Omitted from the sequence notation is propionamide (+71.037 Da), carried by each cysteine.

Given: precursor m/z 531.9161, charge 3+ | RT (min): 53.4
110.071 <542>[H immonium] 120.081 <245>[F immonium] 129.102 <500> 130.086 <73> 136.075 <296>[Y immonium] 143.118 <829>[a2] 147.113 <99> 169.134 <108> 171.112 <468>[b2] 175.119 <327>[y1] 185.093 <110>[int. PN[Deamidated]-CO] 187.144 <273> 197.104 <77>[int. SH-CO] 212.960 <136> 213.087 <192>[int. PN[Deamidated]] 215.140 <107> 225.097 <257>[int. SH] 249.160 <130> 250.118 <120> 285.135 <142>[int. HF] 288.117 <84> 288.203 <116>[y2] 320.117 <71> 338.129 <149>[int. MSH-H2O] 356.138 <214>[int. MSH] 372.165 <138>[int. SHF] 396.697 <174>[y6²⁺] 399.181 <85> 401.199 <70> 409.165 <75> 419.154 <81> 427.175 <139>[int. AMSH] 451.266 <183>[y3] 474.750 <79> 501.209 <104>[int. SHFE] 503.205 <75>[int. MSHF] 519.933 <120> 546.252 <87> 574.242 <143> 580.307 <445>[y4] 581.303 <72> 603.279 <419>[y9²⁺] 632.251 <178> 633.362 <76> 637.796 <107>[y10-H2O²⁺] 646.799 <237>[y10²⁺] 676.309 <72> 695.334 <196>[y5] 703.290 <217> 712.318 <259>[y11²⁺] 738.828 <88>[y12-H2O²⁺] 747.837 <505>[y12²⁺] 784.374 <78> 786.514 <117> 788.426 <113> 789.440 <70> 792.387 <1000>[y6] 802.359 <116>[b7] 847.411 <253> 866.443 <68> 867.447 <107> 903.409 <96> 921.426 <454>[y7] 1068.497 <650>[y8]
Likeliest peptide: VAMSHFEPN[Deamidated]EYIR - 99%
Mods: deamidation on N9
Chemical formula: C71H104N18O22S
Monoisotopic mass: 1592.7293 Da
Precursor mass error: -1.8 ppm
Backbone bonds with an ion: 12 of 12
Taxon: Bos taurus
Precursor neutral mass: 1592.726 Da
Order not shown by the fragments: none

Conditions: Species: Bos taurus. Sample conditions: strain: German Holstein; material: kidney cortex and medulla; medium: total mixed ration, 15% crude protein. The digestion used trypsin. Spectrometer: Q Exactive HF.